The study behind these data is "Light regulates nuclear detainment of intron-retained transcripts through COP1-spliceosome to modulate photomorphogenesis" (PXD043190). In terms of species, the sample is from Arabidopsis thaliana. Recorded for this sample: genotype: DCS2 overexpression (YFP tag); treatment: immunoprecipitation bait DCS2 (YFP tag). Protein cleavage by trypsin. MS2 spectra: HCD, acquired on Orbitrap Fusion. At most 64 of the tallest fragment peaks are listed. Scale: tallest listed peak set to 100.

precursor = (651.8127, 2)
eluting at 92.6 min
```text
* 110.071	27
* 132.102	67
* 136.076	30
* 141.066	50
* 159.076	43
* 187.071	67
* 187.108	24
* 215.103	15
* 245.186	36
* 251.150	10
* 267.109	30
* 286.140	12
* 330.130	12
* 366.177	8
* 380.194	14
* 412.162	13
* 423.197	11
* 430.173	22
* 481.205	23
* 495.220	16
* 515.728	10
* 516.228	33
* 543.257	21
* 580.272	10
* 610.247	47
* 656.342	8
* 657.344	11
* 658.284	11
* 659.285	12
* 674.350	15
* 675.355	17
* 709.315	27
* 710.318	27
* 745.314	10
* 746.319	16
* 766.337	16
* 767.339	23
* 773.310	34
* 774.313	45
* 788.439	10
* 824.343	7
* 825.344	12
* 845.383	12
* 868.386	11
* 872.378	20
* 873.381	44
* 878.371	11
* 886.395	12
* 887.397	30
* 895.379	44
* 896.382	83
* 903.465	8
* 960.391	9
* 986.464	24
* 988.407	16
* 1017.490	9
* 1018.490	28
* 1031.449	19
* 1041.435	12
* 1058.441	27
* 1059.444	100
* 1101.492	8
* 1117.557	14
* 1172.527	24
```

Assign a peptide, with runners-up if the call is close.
#1 ADVDDIHEYLL [secure, 99%]

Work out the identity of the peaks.
  110.07 Imm-H
  132.10 y1
  136.08 Imm-Y
  159.08 a2
  187.07 b2
  245.19 y2
  286.14 b3
  330.13 internal DVD
  366.18 internal DIH
  380.19 internal IHE
  412.16 internal HEY-H2O
  430.17 internal HEY
  481.21 internal DDIH
  495.22 internal DIHE
  543.26 internal IHEY
  656.34 y5-H2O
  674.35 y5
  766.34 b7
  895.38 b8
  1017.49 y8
  1058.44 b9

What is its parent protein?
Putative DEAD-box ATP-dependent RNA helicase 43 (RH43, Q9SZB4), residues 359 to 369 (not unique: other genes encoding it, 6).